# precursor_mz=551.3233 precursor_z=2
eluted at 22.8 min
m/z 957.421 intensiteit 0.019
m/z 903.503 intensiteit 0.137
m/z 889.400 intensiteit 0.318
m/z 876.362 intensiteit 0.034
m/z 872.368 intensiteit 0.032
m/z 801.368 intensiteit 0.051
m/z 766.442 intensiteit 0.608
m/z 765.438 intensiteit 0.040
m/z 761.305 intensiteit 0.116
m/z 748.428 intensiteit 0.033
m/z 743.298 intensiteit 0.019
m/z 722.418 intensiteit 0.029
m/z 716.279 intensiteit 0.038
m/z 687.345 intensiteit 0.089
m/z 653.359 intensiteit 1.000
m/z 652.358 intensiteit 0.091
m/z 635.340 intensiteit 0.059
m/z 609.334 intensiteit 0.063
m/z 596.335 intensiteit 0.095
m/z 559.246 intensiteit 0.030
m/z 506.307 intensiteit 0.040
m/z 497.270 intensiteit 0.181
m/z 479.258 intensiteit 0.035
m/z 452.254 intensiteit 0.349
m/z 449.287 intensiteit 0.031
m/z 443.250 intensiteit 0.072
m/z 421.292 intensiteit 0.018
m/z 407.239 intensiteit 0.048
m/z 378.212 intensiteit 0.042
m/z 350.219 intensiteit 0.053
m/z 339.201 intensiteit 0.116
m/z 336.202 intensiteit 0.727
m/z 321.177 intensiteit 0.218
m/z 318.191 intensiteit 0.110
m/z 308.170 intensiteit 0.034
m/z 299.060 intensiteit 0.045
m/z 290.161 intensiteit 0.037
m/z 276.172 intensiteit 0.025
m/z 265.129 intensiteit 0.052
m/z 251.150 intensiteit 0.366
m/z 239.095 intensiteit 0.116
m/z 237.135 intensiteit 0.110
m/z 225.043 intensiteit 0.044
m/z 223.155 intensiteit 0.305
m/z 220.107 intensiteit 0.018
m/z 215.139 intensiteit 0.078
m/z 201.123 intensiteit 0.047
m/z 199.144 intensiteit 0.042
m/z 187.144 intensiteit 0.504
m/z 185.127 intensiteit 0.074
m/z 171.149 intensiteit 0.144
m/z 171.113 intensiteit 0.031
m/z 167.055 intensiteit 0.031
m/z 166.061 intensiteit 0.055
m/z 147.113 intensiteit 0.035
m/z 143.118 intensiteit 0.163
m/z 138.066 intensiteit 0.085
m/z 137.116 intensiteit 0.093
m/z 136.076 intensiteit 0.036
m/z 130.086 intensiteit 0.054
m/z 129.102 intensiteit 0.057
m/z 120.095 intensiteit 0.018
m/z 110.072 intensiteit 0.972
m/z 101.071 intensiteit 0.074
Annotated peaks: y1 at 185.13, y3 at 339.20, y5 at 497.27, y6 at 596.34, y7 at 653.36, y8 at 766.44, y9 at 903.50, y9^2 at 452.25, b2 at 199.14, b3 at 336.20, b4 at 449.29, b5 at 506.31, y5-18 at 479.26, y6-17^2 at 290.16, y8-18 at 748.43, y9-18^2 at 443.25, b3-18 at 318.19, a2 at 171.15, a4 at 421.29, int(LG-28) at 143.12, int(LG) at 171.11, int(HL-28) at 223.16, int(VH) at 237.14, int(HL) at 251.15, int(HLG) at 308.17, int(VHL) at 350.22, int(VHLG) at 407.24, immonium H at 110.07
Candidates:
1. VVHLGVGTPGR[+10.0083] 99%
PTMs: a heavy SILAC label on R11
Elemental formula: C42[13C]6H82N12[15N]4O13
Theoretical neutral mass: 1100.6330 Da
Intensity explained: 68%
Backbone bonds with an ion: 7 of 10
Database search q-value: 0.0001
Protein's organism: Homo sapiens
Neutral mass: 1100.632 Da
Order taken from the database: G7-T8, P9-G10

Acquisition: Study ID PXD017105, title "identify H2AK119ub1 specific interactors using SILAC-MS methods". In terms of species, the sample is from Homo sapiens. Experimental condition: strain: HEK293T; material: nuclear extract pull-down; extract: mononucleosome pull-down, in-gel digest; bait: H2AK119ub1 mononucleosome and unmodified H2A mononucleosome mixed. Enzyme used for proteolysis: trypsin. Instrument: Q Exactive; fragmentation: HCD.